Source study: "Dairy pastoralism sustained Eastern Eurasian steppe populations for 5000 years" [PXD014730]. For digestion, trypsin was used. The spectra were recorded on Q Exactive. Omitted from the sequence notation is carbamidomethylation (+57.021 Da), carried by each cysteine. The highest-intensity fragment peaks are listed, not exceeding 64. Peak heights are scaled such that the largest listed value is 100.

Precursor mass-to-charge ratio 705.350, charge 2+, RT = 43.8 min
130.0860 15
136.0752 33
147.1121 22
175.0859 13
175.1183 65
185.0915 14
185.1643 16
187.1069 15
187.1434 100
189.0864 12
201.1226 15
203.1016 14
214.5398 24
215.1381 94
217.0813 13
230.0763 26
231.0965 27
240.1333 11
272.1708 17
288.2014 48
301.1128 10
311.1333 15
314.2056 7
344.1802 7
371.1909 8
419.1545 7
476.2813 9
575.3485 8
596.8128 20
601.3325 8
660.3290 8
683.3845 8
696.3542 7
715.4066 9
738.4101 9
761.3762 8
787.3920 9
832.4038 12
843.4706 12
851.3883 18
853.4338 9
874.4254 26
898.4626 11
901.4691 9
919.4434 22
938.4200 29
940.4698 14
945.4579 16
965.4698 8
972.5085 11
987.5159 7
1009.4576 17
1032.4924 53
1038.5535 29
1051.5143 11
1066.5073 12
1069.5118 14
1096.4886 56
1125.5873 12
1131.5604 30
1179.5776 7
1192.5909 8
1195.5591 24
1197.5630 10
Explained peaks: y_1 +R = 175.1183, y_2 +L = 288.2014, y_7 = 851.3883, y_8 +S = 938.4200, y_9 +A = 1009.4576, y_10 +S = 1096.4886, y_11 +V = 1195.5591, b_2 +TL = 215.1381, b_3 +V = 314.2056, y_7-CH4SO = 787.3920, y_8-CH4SO = 874.4254, y_9-CH4SO = 945.4579, y_10-CH4SO = 1032.4924, y_11-CH4SO = 1131.5604, a_2 = 187.1434
First choice: TLVSASTM(ox)EADLR 0.99
Modified residues: oxidation on M8
Chemical formula: C57H100N16O23S
Share of listed intensity explained: 48%
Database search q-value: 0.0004
Precursor neutral mass: 1408.685 Da
Residues the ladder does not order: T1-L2, T7-D11